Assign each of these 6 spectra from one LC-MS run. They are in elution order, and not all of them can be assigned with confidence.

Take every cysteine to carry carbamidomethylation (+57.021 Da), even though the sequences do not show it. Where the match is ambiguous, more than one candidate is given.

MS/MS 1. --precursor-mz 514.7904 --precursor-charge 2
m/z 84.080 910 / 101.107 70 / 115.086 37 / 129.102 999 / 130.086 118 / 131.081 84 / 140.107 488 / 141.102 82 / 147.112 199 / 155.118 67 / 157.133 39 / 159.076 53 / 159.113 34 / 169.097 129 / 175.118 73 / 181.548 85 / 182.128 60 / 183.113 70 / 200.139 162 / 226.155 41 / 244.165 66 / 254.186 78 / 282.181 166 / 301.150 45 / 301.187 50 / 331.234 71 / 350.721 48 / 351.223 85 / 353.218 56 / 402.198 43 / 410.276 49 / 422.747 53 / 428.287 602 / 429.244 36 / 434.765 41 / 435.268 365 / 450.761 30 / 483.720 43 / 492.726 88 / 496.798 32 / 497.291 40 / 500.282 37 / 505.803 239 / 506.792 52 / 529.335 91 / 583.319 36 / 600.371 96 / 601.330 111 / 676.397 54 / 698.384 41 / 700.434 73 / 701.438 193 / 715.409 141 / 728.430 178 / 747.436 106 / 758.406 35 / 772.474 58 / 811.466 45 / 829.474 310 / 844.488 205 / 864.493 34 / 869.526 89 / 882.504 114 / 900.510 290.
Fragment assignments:
147.112	y1 +K
244.165	y2 +P
428.287	y3 +K[Propionyl]
758.406	y7
200.139	b2 +KA
301.150	b7^2
129.102	y1-H2O
130.086	y1-NH3
226.155	y2-H2O
410.276	y3-H2O
182.128	b2-H2O
183.113	b2-NH3
101.107	a1
84.080	immonium K-NH3
Call: KAASGEGK[Propionyl]PK (90%)
Elemental formula: C44H77N13O15; Calculated mass: 1027.5662 Da; Explained intensity: 40%; Species: Homo sapiens; Measured neutral mass: 1027.566 Da

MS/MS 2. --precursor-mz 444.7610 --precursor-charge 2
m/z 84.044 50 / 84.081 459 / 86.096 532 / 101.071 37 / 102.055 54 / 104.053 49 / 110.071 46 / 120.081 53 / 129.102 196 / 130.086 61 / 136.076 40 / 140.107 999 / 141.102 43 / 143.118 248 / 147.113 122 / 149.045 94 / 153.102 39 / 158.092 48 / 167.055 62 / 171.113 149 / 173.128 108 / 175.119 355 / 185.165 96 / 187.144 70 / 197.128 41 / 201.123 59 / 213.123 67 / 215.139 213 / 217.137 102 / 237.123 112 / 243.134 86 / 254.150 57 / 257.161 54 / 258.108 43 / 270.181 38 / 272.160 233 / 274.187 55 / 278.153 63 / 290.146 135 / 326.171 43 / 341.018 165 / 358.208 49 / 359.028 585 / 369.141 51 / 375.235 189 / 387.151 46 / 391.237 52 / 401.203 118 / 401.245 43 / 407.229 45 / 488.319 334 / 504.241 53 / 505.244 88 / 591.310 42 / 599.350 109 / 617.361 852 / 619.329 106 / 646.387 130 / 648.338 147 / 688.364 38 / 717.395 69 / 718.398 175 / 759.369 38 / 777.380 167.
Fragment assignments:
175.119	y1 +R
274.187	y2 +V
375.235	y3 +T
488.319	y4 +I
617.361	y5 +E
401.245	y6^2 +K[Propionyl]
272.160	b2 +SK[Propionyl]
401.203	b3 +E
158.092	y1-NH3
257.161	y2-NH3
358.208	y3-NH3
599.350	y5-H2O
254.150	b2-H2O
84.044	immonium E-H2O
86.096	immonium L/I
102.055	immonium E
Call: SK[Propionyl]EITVR (90%)
Elemental formula: C38H69N11O13; Calculated mass: 887.5076 Da; Explained intensity: 34%; Species: Homo sapiens; Measured neutral mass: 887.507 Da

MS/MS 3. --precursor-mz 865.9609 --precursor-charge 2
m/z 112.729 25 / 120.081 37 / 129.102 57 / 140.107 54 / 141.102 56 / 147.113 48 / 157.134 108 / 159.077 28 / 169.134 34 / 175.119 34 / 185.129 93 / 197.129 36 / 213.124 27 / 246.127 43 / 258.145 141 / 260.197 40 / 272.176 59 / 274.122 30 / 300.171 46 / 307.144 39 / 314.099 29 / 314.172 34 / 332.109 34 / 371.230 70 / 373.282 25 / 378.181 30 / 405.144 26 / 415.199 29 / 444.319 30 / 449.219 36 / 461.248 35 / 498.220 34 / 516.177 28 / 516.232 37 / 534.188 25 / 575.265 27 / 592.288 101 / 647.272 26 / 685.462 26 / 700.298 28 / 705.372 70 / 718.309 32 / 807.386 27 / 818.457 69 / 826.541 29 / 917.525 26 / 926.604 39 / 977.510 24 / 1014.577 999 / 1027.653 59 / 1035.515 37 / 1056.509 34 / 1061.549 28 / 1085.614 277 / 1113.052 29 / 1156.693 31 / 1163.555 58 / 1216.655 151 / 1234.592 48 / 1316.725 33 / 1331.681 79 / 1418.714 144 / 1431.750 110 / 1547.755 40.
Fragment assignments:
147.113	y1 +K
260.197	y2 +L
373.282	y3 +L
444.319	y4 +A
685.462	y6 +QL
926.604	y8 +GK[Propionyl]
1027.653	y9 +T
1156.693	y10 +E
1316.725	y11 +C
1431.750	y12 +D
300.171	b2 +LW
415.199	b3 +D
129.102	y1-H2O
272.176	a2
Call: LWDCETGK[Propionyl]QLALLK (40%)
Measured neutral mass: 1729.907 Da

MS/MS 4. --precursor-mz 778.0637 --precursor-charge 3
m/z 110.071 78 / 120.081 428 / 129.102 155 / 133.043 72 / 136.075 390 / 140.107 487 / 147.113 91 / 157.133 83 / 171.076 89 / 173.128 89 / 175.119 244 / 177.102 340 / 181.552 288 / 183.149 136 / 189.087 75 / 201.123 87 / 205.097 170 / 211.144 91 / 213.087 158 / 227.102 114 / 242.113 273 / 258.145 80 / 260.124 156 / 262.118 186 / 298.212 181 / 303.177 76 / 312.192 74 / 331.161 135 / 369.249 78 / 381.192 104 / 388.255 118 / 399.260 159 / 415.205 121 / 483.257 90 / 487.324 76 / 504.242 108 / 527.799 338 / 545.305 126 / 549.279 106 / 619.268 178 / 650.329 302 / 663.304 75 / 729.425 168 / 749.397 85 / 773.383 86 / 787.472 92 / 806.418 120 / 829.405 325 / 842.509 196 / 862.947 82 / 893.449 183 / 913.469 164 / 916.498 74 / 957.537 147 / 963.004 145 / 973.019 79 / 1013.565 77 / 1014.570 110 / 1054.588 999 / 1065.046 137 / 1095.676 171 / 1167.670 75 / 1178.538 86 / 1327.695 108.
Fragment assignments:
175.119	y1 +R
303.177	y2 +Q
545.305	y4 +EI
729.425	y5 +K[Propionyl]
842.509	y6 +L
957.537	y7 +D
1054.588	y8 +P
527.799	y8^2
1167.670	y9 +L
1327.695	y10 +C
189.087	b2 +ST
260.124	b3 +A
331.161	b4 +A
773.383	b8
171.076	b2-H2O
242.113	b3-H2O
312.192	internal-PLT
133.043	immonium C(cam)
Call: STAAPLTMTMCLPDLK[Propionyl]EIQR (90%)
Elemental formula: C99H170N26O32S3; Calculated mass: 2331.1637 Da; Explained intensity: 33%; Species: Homo sapiens; Measured neutral mass: 2331.169 Da

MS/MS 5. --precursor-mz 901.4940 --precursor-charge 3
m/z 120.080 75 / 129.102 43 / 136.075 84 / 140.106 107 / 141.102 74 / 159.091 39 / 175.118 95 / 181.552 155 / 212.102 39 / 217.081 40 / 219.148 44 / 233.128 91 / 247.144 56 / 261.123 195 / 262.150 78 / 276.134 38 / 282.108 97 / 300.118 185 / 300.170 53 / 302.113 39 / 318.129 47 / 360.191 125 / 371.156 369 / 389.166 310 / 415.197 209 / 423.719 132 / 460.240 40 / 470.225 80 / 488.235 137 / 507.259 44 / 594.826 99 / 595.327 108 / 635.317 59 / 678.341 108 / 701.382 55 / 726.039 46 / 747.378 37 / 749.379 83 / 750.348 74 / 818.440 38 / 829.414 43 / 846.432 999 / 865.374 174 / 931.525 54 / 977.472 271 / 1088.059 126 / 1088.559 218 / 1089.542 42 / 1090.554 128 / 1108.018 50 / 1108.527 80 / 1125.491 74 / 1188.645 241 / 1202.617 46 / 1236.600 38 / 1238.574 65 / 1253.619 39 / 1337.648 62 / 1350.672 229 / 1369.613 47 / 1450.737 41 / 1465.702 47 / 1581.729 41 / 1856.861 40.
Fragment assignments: -
Call: unassigned
Measured neutral mass: 2701.460 Da

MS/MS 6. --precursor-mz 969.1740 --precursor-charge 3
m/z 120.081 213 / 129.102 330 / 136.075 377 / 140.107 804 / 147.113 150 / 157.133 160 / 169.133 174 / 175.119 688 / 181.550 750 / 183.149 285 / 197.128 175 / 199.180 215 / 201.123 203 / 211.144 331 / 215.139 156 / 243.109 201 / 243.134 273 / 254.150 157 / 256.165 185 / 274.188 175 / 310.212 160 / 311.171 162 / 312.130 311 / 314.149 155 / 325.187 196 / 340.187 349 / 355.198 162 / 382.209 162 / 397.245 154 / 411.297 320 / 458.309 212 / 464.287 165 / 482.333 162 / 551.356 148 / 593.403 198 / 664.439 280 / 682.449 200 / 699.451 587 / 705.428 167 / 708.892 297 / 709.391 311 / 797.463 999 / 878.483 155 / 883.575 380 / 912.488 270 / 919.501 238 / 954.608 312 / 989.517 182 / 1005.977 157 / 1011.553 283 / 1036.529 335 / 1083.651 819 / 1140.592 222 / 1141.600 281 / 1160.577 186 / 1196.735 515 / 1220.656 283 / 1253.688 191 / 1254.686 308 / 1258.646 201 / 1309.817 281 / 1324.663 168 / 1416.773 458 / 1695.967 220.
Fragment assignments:
147.113	y1 +K
464.287	y4 +GFL
705.428	y6 +IQ
1036.529	y9 +DTD
1220.656	y10 +K[Propionyl]
1416.773	y12 +PV
708.892	y12^2
878.483	y15^2 +PLE
243.134	b2 +LE
129.102	y1-H2O
215.139	a2
120.081	immonium F
709.391	y12^2 iso1
Call: LESLSAATTFEPLEPVK[Propionyl]DTDIQGFLK (40%)
Measured neutral mass: 2904.500 Da

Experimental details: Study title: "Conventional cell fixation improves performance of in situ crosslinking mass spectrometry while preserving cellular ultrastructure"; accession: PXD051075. The study's record names Escherichia coli and Homo sapiens. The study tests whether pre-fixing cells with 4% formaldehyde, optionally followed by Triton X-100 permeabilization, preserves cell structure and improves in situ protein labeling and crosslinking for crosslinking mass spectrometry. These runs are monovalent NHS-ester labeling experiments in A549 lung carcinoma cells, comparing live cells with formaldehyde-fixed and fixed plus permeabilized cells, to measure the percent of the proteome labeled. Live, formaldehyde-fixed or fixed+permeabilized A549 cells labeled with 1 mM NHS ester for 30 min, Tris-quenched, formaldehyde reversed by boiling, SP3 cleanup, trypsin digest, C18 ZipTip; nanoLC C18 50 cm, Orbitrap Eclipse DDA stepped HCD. Digestion enzyme: trypsin. Acquisition: HCD on Orbitrap Eclipse.